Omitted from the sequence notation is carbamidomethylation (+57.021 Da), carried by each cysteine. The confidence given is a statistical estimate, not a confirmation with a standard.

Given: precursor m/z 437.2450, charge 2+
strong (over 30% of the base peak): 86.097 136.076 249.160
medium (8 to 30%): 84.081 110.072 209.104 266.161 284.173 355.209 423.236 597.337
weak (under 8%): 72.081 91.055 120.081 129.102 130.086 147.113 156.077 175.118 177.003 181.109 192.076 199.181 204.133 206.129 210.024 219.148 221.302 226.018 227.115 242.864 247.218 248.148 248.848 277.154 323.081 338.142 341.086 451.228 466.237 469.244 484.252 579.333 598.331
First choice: YILEAHK (confidence 99%)
Modifications: none; Formula: C41H64N10O11; Monoisotopic mass: 872.4756 Da; Precursor error: -0.2 ppm; Explained intensity: 81%; Backbone bonds with an ion: 5 of 6; Protein's organism: Streptococcus pneumoniae; Residues whose order the peaks leave open: Y1-I2
Fragment ions: 84.08: immonium K-NH3, 86.10: immonium L/I, 110.07: immonium H, 129.10: y1-H2O, 130.09: y1-NH3, 136.08: immonium Y, 147.11: y1, 181.11: internal AH-CO, 209.10: internal AH, 249.16: a2, 266.16: y2-H2O, 277.15: b2, 284.17: y2, 355.21: y3, 451.23: internal LEAH, 466.24: y4-H2O, 484.25: y4, 579.33: y5-H2O, 597.34: y5

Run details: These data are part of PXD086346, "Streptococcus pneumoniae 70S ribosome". The origin of the sample is Streptococcus pneumoniae TIGR4. Experimental condition: strain: TIGR4; material: purified 70S ribosome; extract: in-gel trypsin digest, three gel slices. The proteins were cleaved with trypsin. What were the spectra measured on? Q Exactive HF.